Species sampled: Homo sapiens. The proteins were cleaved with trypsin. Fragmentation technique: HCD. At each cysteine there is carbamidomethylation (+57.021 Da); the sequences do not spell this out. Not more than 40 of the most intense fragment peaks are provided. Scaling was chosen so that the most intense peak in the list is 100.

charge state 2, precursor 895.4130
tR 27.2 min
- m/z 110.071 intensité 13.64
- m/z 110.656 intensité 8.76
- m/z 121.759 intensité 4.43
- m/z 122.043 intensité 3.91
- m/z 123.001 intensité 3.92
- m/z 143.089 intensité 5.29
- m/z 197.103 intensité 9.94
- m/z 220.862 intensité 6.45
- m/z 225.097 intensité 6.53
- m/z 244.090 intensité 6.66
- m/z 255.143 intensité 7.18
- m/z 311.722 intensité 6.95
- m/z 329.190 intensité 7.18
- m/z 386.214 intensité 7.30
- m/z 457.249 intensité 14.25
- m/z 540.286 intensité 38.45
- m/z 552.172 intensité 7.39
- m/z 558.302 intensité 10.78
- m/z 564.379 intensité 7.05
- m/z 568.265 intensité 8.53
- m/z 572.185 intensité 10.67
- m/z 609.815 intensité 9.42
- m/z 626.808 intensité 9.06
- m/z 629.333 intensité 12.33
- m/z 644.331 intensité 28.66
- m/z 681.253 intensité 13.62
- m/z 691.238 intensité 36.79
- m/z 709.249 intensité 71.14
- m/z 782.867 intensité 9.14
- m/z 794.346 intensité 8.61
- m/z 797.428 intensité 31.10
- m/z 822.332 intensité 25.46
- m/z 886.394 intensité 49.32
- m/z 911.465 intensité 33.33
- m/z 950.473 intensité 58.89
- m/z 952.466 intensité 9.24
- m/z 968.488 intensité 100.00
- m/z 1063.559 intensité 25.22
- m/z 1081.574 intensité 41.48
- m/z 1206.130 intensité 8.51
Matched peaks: y3 329.190, y4 386.214, y5 457.249, y6 558.302, y7 629.333, y9 797.428, y11 911.465, y12 968.488, y13 1081.574, y14++ 609.815, y18++ 782.867, b6 572.185, b7 709.249, b8 822.332, y2-NH3 255.143, y6-H2O 540.286, y12-H2O 950.473, y13-H2O 1063.559, y15-H2O++ 644.331, b7-H2O 691.238, a7 681.253, prec-H2O++ 886.394, internal-SH-CO 197.103, internal-SH 225.097, immonium H 110.071
Rank 1: (-17.03)-QNSGDSHLGGGPAATAGGPR (almost certain)
Modifications: cyclisation to pyroglutamate on the N-terminus
Error: -1.4 ppm
Explained intensity: 87%
From protein: Sex comb on midleg-like protein 4 (SCML4, Q8N228)
Organism: Homo sapiens
Neutral mass: 1788.811 Da
Residues the ladder does not order: Q1-N2, S3-S6, P12-A13, G18-R20